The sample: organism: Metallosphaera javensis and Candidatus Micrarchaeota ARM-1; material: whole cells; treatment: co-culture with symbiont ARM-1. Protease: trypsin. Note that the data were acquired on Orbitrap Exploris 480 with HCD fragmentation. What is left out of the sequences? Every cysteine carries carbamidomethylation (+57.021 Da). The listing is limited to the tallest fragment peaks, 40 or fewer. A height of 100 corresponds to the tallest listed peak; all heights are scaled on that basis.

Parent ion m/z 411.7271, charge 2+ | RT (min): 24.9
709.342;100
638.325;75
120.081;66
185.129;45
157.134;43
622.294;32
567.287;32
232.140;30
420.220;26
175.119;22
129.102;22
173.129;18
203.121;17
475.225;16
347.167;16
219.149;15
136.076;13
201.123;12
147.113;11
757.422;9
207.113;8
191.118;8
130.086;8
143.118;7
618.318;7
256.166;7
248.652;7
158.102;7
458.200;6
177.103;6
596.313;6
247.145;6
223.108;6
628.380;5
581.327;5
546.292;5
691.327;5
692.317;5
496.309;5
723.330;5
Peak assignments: 120.081: F immonium | 157.134: a2 | 175.119: y1 | 185.129: b2 | 256.166: b3 | 420.220: y4 | 567.287: y5 | 638.325: y6
First choice: IAAFGSTR
Match probability: 0.95
Error: +0.1 ppm
Cleavages seen: 4 of 7
Observed mass: 821.440 Da
Order not fixed by the main ion series: I1-A2, G5-T7